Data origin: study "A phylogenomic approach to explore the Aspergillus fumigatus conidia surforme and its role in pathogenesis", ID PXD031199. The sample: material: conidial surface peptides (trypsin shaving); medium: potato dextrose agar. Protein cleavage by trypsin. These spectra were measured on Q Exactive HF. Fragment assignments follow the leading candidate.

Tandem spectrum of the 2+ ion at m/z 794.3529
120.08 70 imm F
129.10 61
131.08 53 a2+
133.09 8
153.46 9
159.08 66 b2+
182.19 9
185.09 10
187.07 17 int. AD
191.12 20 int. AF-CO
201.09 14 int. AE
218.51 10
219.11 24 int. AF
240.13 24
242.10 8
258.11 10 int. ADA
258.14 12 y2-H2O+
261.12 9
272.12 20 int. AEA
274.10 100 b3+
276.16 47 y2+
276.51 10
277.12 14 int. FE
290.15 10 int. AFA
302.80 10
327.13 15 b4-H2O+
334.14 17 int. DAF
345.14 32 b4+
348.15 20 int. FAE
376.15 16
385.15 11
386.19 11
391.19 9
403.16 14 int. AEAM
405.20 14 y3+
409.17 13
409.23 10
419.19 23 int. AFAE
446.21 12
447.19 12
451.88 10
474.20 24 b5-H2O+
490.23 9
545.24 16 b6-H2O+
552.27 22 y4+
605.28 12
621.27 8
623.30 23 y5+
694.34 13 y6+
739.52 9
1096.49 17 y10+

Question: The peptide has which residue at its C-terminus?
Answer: Glutamate, symbol E.

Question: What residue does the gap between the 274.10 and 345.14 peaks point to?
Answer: A difference of 71.04 is observed; it matches alanine (A), residue mass 71.04.

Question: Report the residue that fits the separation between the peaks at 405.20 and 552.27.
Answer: The distance between the peaks is 147.07, which fits the residue mass of phenylalanine (F), 147.07.

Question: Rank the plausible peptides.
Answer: SADAFAEAMAAFEKE
Conf.: 99%